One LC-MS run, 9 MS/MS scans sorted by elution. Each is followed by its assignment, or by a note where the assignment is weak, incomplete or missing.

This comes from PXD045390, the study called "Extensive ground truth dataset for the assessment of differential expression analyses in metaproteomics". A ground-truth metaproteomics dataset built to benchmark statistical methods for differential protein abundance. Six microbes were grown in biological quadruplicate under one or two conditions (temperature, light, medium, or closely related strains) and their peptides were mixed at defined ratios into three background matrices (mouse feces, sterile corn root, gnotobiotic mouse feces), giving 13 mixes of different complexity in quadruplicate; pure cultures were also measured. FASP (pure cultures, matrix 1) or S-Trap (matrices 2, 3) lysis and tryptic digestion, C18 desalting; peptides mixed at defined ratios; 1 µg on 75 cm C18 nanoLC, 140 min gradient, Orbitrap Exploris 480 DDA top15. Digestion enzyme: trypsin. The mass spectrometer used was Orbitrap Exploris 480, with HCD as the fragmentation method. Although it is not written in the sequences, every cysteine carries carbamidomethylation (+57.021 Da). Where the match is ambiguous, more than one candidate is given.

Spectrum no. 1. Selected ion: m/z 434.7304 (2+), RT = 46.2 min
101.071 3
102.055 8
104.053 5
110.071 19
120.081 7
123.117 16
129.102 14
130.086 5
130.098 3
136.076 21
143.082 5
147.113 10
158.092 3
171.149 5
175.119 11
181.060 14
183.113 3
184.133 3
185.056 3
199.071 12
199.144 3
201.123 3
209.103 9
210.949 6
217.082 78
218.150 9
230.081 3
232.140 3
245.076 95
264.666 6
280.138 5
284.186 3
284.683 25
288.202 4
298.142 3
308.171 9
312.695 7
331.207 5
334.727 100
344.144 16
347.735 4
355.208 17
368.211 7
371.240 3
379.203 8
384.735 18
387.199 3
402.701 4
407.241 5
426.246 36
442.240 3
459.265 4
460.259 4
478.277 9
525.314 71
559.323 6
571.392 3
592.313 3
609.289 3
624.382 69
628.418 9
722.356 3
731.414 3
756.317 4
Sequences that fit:
* DEVVAHAK (near certain, 99%)
Modifications: none | Elemental formula: C37H61N11O13 | Theoretical neutral mass: 867.4450 Da | Error: +1.4 ppm | Cleavages seen: 6 of 7 | Cleavage: one end was not made by the enzyme
Marked peaks: 245.076 b2 | 217.082 a2 | 525.314 y5 | 624.382 y6 | 426.246 y4 | 110.071 H immonium | 355.208 y3 | 344.144 b3 | 129.102 y1-H2O | 147.113 y1 | 218.150 y2 | 308.171 int. VAH | 209.103 int. AH | 102.055 E immonium | 312.695 y6 2+ | 368.211 y7-H2O 2+ | 407.241 int. VVAH | 171.149 int. VV-CO | 130.086 y1-NH3 | 280.138 int. AHA | 199.144 int. VV | 201.123 y2-NH3

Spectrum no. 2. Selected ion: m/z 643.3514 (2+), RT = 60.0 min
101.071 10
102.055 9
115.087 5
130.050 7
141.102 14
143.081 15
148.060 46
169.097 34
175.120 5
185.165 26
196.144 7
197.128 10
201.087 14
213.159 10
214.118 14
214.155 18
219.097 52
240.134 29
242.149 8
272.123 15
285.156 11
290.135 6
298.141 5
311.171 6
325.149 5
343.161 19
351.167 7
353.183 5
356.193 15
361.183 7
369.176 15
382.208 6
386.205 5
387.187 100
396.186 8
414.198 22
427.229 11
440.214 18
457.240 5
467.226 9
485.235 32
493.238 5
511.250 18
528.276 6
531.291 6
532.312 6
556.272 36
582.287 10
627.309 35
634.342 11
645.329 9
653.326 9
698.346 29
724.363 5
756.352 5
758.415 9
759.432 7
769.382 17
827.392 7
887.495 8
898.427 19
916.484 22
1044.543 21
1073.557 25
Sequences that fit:
* QIQGTLNGIGER (very likely, 90%)
Modifications: none | Elemental formula: C53H92N18O19 | Theoretical neutral mass: 1284.6786 Da | Error: +7.5 ppm | Cleavages seen: 8 of 11
Marked peaks: 916.484 y9 | 1044.543 y10 | 511.250 b5-NH3 | 214.155 a2 | 427.229 b4 | 634.342 p-H2O 2+ | 285.156 int. LNG | 101.071 a1 | 645.329 y6 | 102.055 E immonium | 758.415 y7 | 242.149 b2 | 361.183 y3 | 531.291 y5 | 528.276 b5 | 175.120 y1 | 353.183 b3-NH3 | 457.240 y4-NH3 | 386.205 int. GTLN

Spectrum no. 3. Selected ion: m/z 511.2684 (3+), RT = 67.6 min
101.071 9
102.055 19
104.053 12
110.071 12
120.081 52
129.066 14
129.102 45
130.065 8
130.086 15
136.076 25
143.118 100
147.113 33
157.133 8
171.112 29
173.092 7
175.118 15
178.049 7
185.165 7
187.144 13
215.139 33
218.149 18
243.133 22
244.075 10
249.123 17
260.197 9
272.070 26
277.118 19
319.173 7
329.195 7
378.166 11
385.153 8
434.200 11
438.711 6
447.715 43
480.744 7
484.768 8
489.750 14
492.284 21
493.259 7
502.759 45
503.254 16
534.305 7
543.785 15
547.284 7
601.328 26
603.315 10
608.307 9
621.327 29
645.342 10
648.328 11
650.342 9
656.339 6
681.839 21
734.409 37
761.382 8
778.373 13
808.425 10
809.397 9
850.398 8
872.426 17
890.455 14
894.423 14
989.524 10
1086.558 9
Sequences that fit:
* LEN[+0.9840]GKVELTLDSGR (very likely, 85%)
Modifications: deamidation on N3 | Elemental formula: C64H110N18O25 | Theoretical neutral mass: 1530.7890 Da | Error: -3.6 ppm | Cleavages seen: 8 of 13
Marked peaks: 215.139 a2 | 243.133 b2 | 102.055 E immonium | 175.118 y1 | 890.455 y8 | 434.200 y4 | 648.328 y6 | 645.342 y12 2+ | 989.524 y9 | 493.259 b9 2+ | 547.284 y5 | 319.173 y3

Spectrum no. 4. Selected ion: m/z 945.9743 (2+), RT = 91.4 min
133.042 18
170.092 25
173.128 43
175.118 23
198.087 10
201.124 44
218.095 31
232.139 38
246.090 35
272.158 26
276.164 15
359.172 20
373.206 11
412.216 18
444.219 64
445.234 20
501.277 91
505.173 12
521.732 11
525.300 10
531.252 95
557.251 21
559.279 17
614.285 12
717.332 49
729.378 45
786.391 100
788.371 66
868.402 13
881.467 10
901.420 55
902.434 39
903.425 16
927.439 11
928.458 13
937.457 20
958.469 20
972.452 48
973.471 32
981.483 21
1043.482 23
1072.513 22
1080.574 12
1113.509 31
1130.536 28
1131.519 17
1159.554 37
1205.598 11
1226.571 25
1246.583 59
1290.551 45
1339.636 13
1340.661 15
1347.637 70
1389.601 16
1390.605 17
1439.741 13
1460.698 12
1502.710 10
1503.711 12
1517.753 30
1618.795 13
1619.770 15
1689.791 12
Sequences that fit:
* TVATGLTSSNGLAWSPDGR selected as M+1 (near certain, 99%)
Modifications: none | Elemental formula: C80H128N24O29 | Theoretical neutral mass: 1888.9279 Da | Cleavages seen: 15 of 18
Marked peaks: 531.252 y5 | 1347.637 y13 | 788.371 y7 | 444.219 y4 | 1246.583 y12 | 717.332 y6 | 972.452 b11-NH3 | 201.124 b2 | 173.128 a2 | 232.139 y2 | 1159.554 y11 | 1517.753 y15 | 272.158 b3 | 175.118 y1 | 1072.513 y10 | 958.469 y9 | 412.216 b5-H2O | 1618.795 y16 | 1460.698 y14 | 1689.791 y17 | 373.206 b4 | 525.300 b6-H2O

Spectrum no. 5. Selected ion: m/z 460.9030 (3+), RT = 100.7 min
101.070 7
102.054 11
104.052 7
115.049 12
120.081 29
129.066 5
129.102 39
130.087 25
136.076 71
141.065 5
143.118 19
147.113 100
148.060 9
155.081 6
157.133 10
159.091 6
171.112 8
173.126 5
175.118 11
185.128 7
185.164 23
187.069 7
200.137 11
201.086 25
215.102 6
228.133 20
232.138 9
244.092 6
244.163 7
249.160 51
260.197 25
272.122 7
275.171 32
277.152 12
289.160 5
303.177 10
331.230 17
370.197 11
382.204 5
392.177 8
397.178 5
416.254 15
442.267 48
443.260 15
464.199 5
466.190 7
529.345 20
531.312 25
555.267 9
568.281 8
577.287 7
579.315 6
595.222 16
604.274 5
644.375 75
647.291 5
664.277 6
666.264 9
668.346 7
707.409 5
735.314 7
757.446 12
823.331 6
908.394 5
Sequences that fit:
* GGLVDEAALAEAIK + an aluminium ion in place of three protons (+23.958 Da) (site open) (very likely, 90%)
Marked peaks: 147.113 y1 | 442.267 y4-H2O | 129.102 y1-H2O | 531.312 y5 | 260.197 y2 | 130.087 y1-NH3 | 228.133 b3 | 331.230 y3 | 595.222 b6 | 115.049 b2 | 102.054 E immonium | 200.137 a3 | 666.264 b7 | 568.281 y11-H2O 2+ | 272.122 int. EAA | 577.287 y11 2+ | 466.190 b5

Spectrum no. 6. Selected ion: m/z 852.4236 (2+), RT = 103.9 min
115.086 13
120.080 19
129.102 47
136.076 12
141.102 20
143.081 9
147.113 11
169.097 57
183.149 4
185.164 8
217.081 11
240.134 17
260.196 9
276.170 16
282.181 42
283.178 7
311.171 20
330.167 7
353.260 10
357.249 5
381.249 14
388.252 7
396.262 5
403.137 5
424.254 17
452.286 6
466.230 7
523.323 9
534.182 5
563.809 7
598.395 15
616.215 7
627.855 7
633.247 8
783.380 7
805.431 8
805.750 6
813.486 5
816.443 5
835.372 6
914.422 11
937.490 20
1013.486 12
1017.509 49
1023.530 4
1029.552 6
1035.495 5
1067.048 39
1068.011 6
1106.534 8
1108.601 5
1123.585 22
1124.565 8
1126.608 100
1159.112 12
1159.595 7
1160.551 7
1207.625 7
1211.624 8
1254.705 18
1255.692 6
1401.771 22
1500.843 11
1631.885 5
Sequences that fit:
* SELYSTSGDYDLLLK (likely, 80%)
Marked peaks: 129.102 y1-H2O | 136.076 Y immonium | 147.113 y1 | 217.081 b2 | 260.196 y2 | 1124.565 y10 | 1211.624 y11 | 330.167 b3 | 1023.530 y9

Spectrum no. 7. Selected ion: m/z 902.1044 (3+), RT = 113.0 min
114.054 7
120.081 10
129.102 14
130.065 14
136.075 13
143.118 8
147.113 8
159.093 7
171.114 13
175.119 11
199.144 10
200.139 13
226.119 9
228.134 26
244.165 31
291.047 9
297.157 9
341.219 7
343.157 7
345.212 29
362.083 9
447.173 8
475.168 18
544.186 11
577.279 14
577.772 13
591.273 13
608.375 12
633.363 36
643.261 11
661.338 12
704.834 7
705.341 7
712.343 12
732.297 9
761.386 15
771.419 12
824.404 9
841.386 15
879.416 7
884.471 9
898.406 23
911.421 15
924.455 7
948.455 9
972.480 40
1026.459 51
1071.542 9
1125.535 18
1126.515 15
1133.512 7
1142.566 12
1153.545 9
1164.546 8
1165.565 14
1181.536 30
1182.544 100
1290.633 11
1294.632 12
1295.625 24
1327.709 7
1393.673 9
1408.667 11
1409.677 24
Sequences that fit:
* AVQEHFEGPWINLGVDSYNAMTPK selected as M+1 (near certain, 99%)
Modifications: none | Elemental formula: C122H179N31O37S | Theoretical neutral mass: 2702.2799 Da | Cleavages seen: 16 of 23
Marked peaks: 1182.544 y11 | 1026.459 y9 | 244.165 y2 | 1181.536 b10 | 345.212 y3 | 228.134 int. VQ | 1295.625 y12 | 1409.677 y13 | 898.406 b8 | 1125.535 y10 | 841.386 b7 | 761.386 b13 2+ | 911.421 y8 | 129.102 y1-H2O | 171.114 b2 | 591.273 b10 2+ | 200.139 int. VQ-CO | 136.075 Y immonium | 1294.632 b11 | 712.343 b6 | 661.338 y6 | 1408.667 b12 | 120.081 F immonium | 824.404 y7 | 1153.545 a10 | 1164.546 y11-H2O | 147.113 y1 | 143.118 a2 | 341.219 int. INL | 705.341 y13 2+ | 704.834 b12 2+ | 159.093 W immonium

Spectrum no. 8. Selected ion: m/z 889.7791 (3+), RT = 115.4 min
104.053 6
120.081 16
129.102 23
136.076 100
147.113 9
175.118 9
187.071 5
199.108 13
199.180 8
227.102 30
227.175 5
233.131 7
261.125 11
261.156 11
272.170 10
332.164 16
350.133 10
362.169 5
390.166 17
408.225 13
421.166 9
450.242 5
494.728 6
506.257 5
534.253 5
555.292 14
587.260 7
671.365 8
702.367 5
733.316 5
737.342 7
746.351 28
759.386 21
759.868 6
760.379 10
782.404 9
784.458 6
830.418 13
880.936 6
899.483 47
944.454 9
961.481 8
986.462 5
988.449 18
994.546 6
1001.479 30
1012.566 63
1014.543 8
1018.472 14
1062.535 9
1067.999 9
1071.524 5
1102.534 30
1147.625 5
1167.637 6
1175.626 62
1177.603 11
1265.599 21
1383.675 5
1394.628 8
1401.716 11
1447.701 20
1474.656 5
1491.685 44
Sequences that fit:
* KAITAGEIDIYPEYTGNAGFFFNK selected as M+1 (near certain, 99%)
Modifications: none | Elemental formula: C125H180N28O37 | Theoretical neutral mass: 2665.3064 Da | Cleavages seen: 17 of 23
Marked peaks: 136.076 Y immonium | 1012.566 b10 | 1175.626 b11 | 899.483 b9 | 1491.685 y13 | 227.102 int. PE | 1001.479 y9 | 1102.534 y10 | 746.351 y13 2+ | 129.102 y1-H2O | 759.386 y6 | 1265.599 y11 | 390.166 int. YPE | 120.081 F immonium | 555.292 y4 | 199.108 int. PE-CO | 830.418 y7 | 408.225 y3 | 261.156 y2 | 1401.716 b13 | 261.125 int. YP | 944.454 y8 | 147.113 y1 | 1394.628 y12 | 671.365 b7 | 737.342 y13-H2O 2+ | 994.546 b10-H2O | 784.458 b8 | 450.242 b9 2+ | 1474.656 y13-NH3 | 187.071 int. GE | 702.367 y5

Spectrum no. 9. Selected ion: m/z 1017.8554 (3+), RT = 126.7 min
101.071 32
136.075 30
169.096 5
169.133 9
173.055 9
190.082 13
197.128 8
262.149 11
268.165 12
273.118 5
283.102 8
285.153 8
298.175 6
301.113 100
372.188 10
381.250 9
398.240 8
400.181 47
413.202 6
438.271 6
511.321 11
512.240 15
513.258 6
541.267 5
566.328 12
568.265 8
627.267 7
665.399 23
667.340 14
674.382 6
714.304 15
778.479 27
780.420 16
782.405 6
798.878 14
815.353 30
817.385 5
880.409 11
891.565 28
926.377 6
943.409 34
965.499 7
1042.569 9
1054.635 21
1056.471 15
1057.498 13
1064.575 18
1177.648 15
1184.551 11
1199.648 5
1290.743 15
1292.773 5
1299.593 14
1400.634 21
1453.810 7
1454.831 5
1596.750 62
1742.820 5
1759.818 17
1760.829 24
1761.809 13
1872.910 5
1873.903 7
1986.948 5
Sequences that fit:
* DGQVPAVIGQVLIYPVTDQLQTSDSYSR selected as M+2 (near certain, 99%)
Modifications: none | Elemental formula: C134H213N35O46 | Theoretical neutral mass: 3048.5404 Da | Cleavages seen: 20 of 27
Marked peaks: 301.113 b3 | 1596.750 y14 | 400.181 b4 | 943.409 y8 | 101.071 Q immonium | 136.075 Y immonium | 815.353 y7 | 1760.829 y15 13C | 1400.634 y12 | 1064.575 b11 | 1759.818 y15 | 780.420 b8 | 512.240 y4 | 714.304 y6 | 1177.648 b12 | 1290.743 b13 | 1299.593 y11 | 798.878 y14 2+ | 667.340 b7 | 566.328 int. PAVIGQ | 268.165 int. VPA | 880.409 y15 2+ | 1184.551 y10 | 262.149 y2 | 372.188 a4 | 169.133 int. VP-CO | 173.055 b2 | 381.250 int. PAVI | 283.102 b3-H2O | 398.240 int. VIGQ | 197.128 int. VP | 285.153 int. GQV | 568.265 b6 | 1453.810 b14 | 1873.903 y16 13C | 965.499 b10 | 627.267 y5 | 438.271 int. PAVIG | 413.202 int. PVTD | 298.175 int. PVT | 926.377 y8-NH3 | 1872.910 y16 | 273.118 a3 | 1742.820 y15-NH3 | 169.096 int. PA